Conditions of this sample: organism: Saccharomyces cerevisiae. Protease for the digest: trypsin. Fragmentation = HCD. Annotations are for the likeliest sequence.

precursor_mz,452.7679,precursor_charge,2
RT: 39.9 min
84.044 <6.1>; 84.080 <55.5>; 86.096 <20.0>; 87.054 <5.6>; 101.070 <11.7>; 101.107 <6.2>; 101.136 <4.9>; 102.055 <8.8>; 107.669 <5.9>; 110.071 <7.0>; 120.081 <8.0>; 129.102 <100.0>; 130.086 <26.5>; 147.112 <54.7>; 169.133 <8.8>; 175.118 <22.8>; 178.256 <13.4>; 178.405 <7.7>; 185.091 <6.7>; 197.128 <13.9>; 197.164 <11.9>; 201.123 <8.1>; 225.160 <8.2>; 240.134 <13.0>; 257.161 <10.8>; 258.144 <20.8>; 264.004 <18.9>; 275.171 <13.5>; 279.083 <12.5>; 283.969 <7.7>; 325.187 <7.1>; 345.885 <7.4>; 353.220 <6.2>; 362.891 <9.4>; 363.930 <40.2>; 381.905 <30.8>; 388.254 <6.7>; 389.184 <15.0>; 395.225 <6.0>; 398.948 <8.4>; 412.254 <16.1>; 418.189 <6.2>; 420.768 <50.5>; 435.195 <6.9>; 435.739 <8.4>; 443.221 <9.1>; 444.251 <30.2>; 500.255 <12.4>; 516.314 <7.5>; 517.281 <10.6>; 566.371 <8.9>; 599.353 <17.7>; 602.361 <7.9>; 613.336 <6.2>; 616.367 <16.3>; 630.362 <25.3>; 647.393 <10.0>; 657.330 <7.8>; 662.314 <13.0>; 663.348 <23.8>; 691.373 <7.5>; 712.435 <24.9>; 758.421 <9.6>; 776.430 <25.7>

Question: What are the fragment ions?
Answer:
imm Q-NH3	84.044
imm K-NH3	84.080
imm L/I	86.096
imm Q	101.070
a1	101.107
y1-H2O	129.102
y1-NH3	130.086
y1	147.112
b2-NH3	225.160
y2-H2O	257.161
y2-NH3	258.144
y2	275.171
y3	388.254
int LM[Oxidation]Q	389.184
p-CH4SO^2	420.768
p-NH3^2	444.251
b4-NH3	500.255
y4	516.314
b4	517.281
y5-CH4SO	599.353
b5-NH3	613.336
b5	630.362
y5	663.348
y6-CH4SO	712.435
b6	758.421
y6	776.430

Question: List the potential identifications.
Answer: KLM[Oxidation]QLQK
Assignment confidence: 99%

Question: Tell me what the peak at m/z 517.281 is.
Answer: The ion observed at m/z 517.281 is b4. It represents the first 4 residues (KLMQ), charge 1+.

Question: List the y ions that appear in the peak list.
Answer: y1, y2, y3, y4, y5 and y6.

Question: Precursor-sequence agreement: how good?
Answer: theoretical_mz=452.7679; error=+0.1 ppm.

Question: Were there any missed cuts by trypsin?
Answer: 1 altogether: after K1.